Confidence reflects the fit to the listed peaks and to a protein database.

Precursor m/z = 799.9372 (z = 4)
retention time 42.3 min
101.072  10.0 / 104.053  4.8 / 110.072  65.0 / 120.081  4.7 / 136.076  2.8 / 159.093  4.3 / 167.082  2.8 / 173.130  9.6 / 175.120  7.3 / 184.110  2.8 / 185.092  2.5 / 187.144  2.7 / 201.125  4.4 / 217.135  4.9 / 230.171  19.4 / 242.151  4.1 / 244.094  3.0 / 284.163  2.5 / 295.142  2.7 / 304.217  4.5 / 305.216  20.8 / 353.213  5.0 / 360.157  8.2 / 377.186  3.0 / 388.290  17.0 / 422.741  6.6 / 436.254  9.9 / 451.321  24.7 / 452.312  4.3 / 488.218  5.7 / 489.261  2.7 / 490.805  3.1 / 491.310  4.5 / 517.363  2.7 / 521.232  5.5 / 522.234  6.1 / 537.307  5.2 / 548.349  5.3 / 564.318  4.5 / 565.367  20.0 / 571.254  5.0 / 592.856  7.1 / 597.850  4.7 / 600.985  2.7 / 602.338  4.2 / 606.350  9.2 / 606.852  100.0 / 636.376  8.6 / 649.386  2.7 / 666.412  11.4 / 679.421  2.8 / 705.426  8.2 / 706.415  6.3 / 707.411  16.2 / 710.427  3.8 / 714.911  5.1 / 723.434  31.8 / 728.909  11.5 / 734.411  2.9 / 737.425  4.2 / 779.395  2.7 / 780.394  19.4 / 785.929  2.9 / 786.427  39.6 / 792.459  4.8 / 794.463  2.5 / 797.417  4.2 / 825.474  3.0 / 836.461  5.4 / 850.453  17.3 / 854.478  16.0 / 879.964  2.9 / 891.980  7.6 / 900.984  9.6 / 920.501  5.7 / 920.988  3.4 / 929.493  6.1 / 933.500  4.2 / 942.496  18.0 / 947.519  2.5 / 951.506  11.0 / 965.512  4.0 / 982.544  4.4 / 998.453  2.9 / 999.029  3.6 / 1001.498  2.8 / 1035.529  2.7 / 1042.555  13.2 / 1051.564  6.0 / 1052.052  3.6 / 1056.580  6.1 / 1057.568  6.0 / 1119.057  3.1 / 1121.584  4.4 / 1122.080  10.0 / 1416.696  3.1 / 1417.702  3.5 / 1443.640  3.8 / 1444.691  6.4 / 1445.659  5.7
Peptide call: [+304.2071]-MQTDK[+304.2071]PFDQTTISLQMGTNK[+304.2071]
Posterior probability: 99%
Theoretical neutral mass: 3195.7090 Da | Precursor error: +3.4 ppm | Share of listed intensity explained: 58% | Cleavages seen: 16 of 19 | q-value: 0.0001 | From protein: Calponin-3 (Cnn3, Q9DAW9) | Position in protein: 193-212 | Neutral mass: 3195.720 Da | Stretches of unproven order: T3-D4, P6-F7, I12-S13
Labelled peaks: 451.321 = y1; 565.367 = y2; 666.412 = y3; 723.434 = y4; 854.478 = y5; 982.544 = y6; 436.254 = b1; 564.318 = b2; 780.394 = b4; 606.852 = b5++; 728.909 = b7++; 786.427 = b8++; 850.453 = b9++; 900.984 = b10++; 951.506 = b11++; 1051.564 = b13++; 548.349 = y2-NH3; 649.386 = y3-NH3; 705.426 = y4-H2O; 706.415 = y4-NH3; 353.213 = y4-H2O++; 836.461 = y5-H2O; 965.512 = y6-NH3; 597.850 = b5-H2O++; 891.980 = b10-H2O++; 942.496 = b11-H2O++; 999.029 = b12-H2O++; 1042.555 = b13-H2O++; 173.130 = internal-IS-CO; 201.125 = internal-IS; 242.151 = internal-LQ; 244.094 = internal-DQ; 360.157 = internal-PFD; 488.218 = internal-PFDQ; 792.459 = internal-DK[+304.2071]PF; 101.072 = Imm-Q; 104.053 = Imm-M; 120.081 = Imm-F; 305.216 = tag ion

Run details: Taxon: Mus musculus. The sample: material: medial prefrontal cortex. Proteins were subjected to digestion with trypsin. Data acquired on Orbitrap Fusion Lumos.